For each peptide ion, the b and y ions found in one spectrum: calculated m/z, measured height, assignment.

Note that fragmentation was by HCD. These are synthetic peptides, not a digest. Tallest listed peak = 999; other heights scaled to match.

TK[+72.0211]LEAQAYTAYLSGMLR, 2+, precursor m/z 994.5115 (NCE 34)
175.119(578) y1
288.203(97) y2
302.171(999) b2
415.255(397) b3
476.265(75) y4
544.298(102) b4
563.297(164) y5
676.381(160) y6
839.444(189) y7
910.482(221) y8
1011.529(468) y9
1174.593(646) y10
1245.630(739) y11
1373.688(545) y12
1444.725(565) y13
1573.768(428) y14
1686.852(302) y15

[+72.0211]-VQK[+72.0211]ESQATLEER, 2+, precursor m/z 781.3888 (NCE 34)
172.097(174) b1
175.119(411) y1
300.155(320) b2
304.162(295) y2
433.204(229) y3
458.225(60) b7 2+
500.271(446) b3
546.288(134) y4
629.314(89) b4
647.336(271) y5
716.346(43) b5
718.373(371) y6
846.432(230) y7
915.442(116) b7
933.464(999) y8
1062.506(820) y9
1262.622(450) y10
1390.681(71) y11

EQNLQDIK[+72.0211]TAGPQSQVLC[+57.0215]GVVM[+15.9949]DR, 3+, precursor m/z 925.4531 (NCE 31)
175.119(999) y1
290.146(118) y2
372.151(236) b3
426.689(42) y7 2+
437.181(313) y3
485.235(161) b4
532.765(70) y9 2+
536.250(502) y4
635.318(69) y5
635.817(15) b11 2+
684.344(11) b12 2+
692.340(484) y6
728.321(201) b6
781.377(205) y14 2+
816.895(322) y15 2+
841.405(10) b7
905.453(336) b16 2+
1041.521(8) b8
1064.523(224) y9
1142.569(26) b9
1213.606(20) b10
1495.739(17) b13
1561.746(31) y14
2047.031(55) y18

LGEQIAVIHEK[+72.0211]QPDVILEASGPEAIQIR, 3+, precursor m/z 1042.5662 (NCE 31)
171.113(24) b2
175.119(165) y1
300.155(99) b3
416.262(999) y3
428.214(14) b4
529.346(18) y4
600.383(72) y5
709.886(46) b12 2+
815.925(49) b14 2+
826.478(60) y7
865.460(163) b15 2+
883.500(75) y8
970.532(118) y9
1041.569(208) y10
1150.610(20) b21 2+
1293.200(90) y23 2+
1418.764(28) b12
1707.928(64) y16